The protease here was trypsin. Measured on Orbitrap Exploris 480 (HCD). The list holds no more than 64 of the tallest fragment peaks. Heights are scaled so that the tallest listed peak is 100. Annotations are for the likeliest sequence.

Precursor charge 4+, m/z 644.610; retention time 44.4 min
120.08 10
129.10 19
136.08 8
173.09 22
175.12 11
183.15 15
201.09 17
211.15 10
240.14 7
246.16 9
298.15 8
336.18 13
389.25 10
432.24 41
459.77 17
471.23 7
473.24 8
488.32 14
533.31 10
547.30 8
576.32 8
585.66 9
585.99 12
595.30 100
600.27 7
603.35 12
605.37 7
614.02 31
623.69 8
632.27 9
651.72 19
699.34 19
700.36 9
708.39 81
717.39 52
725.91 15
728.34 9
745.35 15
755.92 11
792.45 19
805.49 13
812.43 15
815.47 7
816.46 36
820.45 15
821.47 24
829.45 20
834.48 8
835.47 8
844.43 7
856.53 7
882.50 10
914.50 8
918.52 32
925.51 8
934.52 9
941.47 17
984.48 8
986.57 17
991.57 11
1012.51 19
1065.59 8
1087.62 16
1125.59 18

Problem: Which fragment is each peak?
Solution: {"y1+ +R": 175.12, "y2+ +A": 246.16, "y3+ +W": 432.24, "y4+ +Y": 595.30, "y4++": 298.15, "y5+ +L": 708.39, "y6+ +L": 821.47, "y7+ +P": 918.52, "y7++": 459.77, "y8+ +F": 1065.59, "y11++ +KEK": 725.91, "y14++ +EAI": 882.50, "y19+++": 792.45, "y20+++ +E": 835.47, "b2+ +AE": 201.09, "b5+ +ENR": 600.27, "b6+ +V": 699.34, "b7+ +I": 812.43, "b8+ +E": 941.47, "b8++": 471.23, "b9+ +A": 1012.51, "b10+ +I": 1125.59, "b13++ +KEK": 755.92, "b14++ +F": 829.45, "b15+++ +P": 585.66, "b16++ +L": 934.52, "b14-H2O++": 820.45, "b16-H2O++": 925.51, "a2+": 173.09, "internal PL-CO": 183.15, "internal PL": 211.15, "internal KEKF": 533.31, "internal LLYW": 576.32, "imm. F": 120.08, "imm. Y": 136.08, "b15+++ isotope": 585.99}

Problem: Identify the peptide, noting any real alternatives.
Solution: AEENRVIEAIKEKFPLLYWAR, confident
Further peaks fit a co-eluting peptide: TGNPDFIVTGIVNDVTLR (3+), giving y3+ 389.25, y4+ 488.32, y5+ 603.35, b6+ 632.27, y6+ 717.39, b7+ 745.35, y7+ 816.46, y9+ 986.57, y10+ 1087.62